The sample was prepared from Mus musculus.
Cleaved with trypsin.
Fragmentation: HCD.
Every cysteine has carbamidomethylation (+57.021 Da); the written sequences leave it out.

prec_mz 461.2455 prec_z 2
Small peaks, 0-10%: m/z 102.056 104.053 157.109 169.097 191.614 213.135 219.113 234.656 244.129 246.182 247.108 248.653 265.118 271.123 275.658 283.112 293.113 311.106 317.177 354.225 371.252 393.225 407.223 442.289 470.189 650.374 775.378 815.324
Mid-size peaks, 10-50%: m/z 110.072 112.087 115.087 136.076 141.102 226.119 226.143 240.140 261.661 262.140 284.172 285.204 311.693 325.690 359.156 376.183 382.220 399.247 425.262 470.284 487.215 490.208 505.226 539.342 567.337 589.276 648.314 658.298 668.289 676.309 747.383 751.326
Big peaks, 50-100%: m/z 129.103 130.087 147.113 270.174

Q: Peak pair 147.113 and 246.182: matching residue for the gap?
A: The observed gap, 99.069, agrees with the residue mass of valine (V), 99.068.

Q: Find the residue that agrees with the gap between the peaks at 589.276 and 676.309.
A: With a residue mass of 87.032, serine (S) matches the gap of 87.033.

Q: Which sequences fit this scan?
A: MRSDVSVK (confident)

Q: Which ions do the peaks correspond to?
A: 129.103 y1-H2O | 130.087 y1-NH3 | 147.113 y1 | 490.208 b4 | 676.309 b6 | 747.383 a7 | 658.298 b6-H2O | 589.276 b5 | 112.087 imm R-NH3 | 648.314 a6 | 271.123 b2-NH3 | 104.053 imm M | 775.378 b7 | 246.182 y2

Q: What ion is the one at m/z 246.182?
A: Ion: y2. m/z: 246.182. Corresponds to the last 2 residues (VK), charge 1+.

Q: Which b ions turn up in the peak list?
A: b4, b5, b6 and b7.

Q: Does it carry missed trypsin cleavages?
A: 1 in total, after R2.